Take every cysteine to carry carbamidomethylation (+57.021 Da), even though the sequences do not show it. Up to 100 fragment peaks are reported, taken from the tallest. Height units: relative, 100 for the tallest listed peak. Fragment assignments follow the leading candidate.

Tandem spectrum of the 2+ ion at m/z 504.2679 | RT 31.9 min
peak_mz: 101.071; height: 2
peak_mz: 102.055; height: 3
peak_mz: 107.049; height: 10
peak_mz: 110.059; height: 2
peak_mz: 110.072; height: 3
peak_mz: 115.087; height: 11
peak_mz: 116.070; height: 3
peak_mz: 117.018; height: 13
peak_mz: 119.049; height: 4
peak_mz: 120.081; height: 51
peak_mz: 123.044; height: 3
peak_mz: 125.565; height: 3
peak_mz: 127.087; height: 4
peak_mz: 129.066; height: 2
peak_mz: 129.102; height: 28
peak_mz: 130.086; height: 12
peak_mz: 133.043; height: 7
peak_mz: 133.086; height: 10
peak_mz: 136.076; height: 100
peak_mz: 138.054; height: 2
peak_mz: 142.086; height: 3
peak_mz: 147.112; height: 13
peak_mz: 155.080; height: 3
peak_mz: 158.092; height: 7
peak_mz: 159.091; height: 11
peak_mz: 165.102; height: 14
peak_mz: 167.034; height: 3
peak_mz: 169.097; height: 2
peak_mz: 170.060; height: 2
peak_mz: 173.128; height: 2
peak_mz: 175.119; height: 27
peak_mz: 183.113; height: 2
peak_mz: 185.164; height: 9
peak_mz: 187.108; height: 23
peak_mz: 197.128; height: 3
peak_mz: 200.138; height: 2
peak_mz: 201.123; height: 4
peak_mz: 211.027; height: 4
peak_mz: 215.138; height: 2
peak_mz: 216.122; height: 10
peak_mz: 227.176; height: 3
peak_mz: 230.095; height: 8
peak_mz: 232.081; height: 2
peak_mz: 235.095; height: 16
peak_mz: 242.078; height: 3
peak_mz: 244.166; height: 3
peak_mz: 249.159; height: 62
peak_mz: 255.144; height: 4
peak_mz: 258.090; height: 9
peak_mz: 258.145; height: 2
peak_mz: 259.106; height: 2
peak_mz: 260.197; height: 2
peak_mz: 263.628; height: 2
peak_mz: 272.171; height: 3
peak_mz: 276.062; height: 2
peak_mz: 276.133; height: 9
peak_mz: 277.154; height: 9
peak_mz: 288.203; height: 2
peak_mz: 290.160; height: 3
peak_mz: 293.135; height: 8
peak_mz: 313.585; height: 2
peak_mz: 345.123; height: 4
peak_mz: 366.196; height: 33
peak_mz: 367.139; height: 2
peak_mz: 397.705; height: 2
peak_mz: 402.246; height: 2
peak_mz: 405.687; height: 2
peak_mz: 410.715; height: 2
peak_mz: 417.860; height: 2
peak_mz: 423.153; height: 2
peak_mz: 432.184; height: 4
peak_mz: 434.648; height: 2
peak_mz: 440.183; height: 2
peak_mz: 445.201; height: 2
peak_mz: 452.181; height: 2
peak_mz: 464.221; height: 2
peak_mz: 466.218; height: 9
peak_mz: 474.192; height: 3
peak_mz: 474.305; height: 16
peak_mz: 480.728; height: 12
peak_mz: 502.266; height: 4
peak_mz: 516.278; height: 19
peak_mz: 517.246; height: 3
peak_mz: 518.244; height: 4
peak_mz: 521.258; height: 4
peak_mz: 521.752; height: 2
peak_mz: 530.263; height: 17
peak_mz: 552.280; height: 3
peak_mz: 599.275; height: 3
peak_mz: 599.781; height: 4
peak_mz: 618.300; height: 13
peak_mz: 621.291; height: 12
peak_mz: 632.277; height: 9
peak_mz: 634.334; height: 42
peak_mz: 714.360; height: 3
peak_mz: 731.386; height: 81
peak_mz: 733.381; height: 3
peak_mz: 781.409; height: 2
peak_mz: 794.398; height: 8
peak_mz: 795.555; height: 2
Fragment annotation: 136.08: imm(Y), 731.39: y6, 249.16: a2, 634.33: y5, 366.20: y6^2, 175.12: y1, 187.11: internal SV, 474.31: y4, 258.09: internal PC, 277.15: b2, 230.10: internal PC-CO, 158.09: y1-NH3, 133.04: imm(C(cam)), 345.12: internal PCS, 714.36: y6-NH3, 169.10: internal SV-H2O, 288.20: y2
Best candidate: YLPCSVLR (prob. 0.95)
Mods: only the fixed ones; Elemental formula: C45H74N12O12S; Calculated mass: 1006.5270 Da; Intensity explained: 47%; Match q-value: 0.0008; Organism: Homo sapiens; Neutral mass: 1006.521 Da; Residues the ladder does not order: Y1-L2, S5-V6

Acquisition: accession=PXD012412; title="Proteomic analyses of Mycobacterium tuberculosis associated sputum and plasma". Species in the dataset: Mycobacterium tuberculosis and Homo sapiens. The sample: material: blood plasma; extract: FASP tryptic digest. Peptides were generated by digestion with trypsin. Run on Q Exactive, fragmented with HCD.